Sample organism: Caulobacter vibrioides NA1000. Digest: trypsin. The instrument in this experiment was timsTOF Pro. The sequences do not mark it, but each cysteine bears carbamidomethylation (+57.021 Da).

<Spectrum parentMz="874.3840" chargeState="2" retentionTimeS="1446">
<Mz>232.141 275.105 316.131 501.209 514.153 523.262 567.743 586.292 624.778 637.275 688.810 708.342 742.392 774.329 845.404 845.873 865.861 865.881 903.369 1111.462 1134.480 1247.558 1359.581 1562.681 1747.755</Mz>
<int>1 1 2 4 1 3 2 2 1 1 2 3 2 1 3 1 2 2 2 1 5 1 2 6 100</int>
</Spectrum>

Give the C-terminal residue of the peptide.
It is arginine (R).

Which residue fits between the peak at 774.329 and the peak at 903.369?
The peaks are 129.040 apart, matching glutamate (E) with residue mass 129.043.

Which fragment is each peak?
1747.755: parent; 1562.681: y12; 1134.480: y9; 501.209: b4; 845.404: y7; 708.342: y6; 523.262: y4; 1359.581: y11-NH3; 688.810: y11^2; 567.743: y9^2; 903.369: b7; 845.873: y13^2; 1111.462: b9; 774.329: b6; 232.141: y2; 1247.558: y10

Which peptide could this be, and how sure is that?
1. GQWEICEHANYQGR	99%

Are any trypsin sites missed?
Zero missed sites.